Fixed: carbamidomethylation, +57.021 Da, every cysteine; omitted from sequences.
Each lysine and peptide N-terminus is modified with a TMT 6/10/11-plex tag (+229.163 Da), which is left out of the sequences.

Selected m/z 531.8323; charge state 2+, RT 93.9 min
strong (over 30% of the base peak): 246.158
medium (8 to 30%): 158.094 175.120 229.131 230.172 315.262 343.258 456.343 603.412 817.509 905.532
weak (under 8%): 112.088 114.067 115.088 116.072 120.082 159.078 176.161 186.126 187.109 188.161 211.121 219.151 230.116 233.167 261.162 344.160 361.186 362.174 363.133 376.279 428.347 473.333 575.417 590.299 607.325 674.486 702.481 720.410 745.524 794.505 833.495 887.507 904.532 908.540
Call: LIFVDAR
Match confidence: confident
Alternatives: none found
Formula: C47[13C]4H84N11[15N]O12
Precursor mass error: +6.0 ppm
Backbone bonds with an ion: 6 of 6
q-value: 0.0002
Protein match: GMP synthase [glutamine-hydrolyzing] (guaA, B8FNW7)
Protein positions: 273-279
Stretches of unproven order: none
Marked peaks:
* 112.088 = imm(R-NH3)
* 120.082 = imm(F)
* 158.094 = y1-NH3
* 175.120 = y1
* 229.131 = y2-NH3
* 230.172 = whole tag
* 233.167 = internal IF-CO
* 246.158 = y2
* 261.162 = internal IF
* 315.262 = a1
* 343.258 = b1
* 344.160 = y3-NH3
* 361.186 = y3
* 362.174 = internal FVD
* 428.347 = a2
* 456.343 = b2
* 575.417 = a3
* 590.299 = y5-NH3
* 603.412 = b3
* 607.325 = y5
* 674.486 = a4
* 702.481 = b4
* 720.410 = y6
* 817.509 = b5

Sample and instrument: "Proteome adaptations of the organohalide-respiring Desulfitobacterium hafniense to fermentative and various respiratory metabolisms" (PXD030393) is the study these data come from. The sample derives from Desulfitobacterium hafniense DCB-2. Sample details: strain: DCB-2; material: cells; extract: OFF-Gel peptide fraction; fraction: 07. Proteolytic enzyme: trypsin. Measured on Orbitrap Fusion Lumos (HCD).